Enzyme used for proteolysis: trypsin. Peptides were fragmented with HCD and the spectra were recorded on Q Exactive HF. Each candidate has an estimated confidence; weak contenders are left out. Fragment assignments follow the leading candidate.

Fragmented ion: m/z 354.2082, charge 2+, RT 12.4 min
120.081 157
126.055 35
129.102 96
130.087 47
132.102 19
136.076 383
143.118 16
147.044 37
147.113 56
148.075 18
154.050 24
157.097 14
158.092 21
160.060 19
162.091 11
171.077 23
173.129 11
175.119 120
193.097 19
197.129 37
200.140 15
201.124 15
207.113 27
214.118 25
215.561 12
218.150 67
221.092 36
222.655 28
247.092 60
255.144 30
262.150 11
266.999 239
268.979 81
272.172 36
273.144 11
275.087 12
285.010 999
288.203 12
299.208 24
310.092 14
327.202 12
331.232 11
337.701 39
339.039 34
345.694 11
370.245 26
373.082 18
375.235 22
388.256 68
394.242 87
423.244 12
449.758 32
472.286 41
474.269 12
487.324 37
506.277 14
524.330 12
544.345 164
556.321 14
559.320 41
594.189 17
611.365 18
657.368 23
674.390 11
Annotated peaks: immonium Y (136.076) | y6 (544.345) | y1-H2O (129.102) | y4 (388.256) | y2 (218.150) | y1 (147.113) | y1-NH3 (130.087) | y5 (487.324) | b2 (221.092) | y4-H2O (370.245) | GVG internal (214.118) | a2 (193.097) | y2-H2O (200.140) | y2-NH3 (201.124) | GVGL internal (327.202) | y3 (331.232) | parent-NH3 2+ (345.694)
Peptide: YGVGLAK
Estimated probability: 0.99
Mods: none
Formula: C33H54N8O9
Theoretical neutral mass: 706.4014 Da
Error: +0.7 ppm
Matched intensity: 29%
Cleavages seen: 6 of 6
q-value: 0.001
Neutral mass: 706.402 Da